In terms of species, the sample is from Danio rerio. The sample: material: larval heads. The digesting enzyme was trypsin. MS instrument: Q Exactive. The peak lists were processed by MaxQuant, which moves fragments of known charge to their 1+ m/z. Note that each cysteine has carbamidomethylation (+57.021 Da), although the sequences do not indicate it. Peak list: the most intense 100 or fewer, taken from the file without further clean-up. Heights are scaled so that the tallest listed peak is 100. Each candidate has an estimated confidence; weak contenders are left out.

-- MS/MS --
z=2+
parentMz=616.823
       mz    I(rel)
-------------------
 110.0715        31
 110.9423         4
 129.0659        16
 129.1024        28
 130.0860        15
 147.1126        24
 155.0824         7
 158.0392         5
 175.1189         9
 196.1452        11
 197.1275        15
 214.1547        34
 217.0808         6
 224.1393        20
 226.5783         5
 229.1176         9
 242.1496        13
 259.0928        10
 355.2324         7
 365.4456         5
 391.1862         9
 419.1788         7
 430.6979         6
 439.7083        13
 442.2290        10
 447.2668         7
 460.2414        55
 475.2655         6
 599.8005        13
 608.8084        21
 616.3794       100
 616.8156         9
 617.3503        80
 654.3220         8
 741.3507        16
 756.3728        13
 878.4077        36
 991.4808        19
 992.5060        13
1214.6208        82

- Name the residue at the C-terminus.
  That is lysine (K).

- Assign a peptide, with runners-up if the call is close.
  QLIHSGHPSEK (very high)

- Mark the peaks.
  immonium H at 110.0715, y(1)-H2O at 129.1024, y(1)-NH3 at 130.0860, y(1) at 147.1126, a(2) at 214.1547, int(SE) at 217.0808, b(2)-H2O at 224.1393, b(2) at 242.1496, b(3) at 355.2324, int(HSGH) at 419.1788, y(8)-H2O++ at 430.6979, y(8)++ at 439.7083, y(4)-H2O at 442.2290, y(4) at 460.2414, b(4)-NH3 at 475.2655, y(6) at 654.3220, y(7) at 741.3507, b(7)-NH3 at 756.3728, y(8) at 878.4077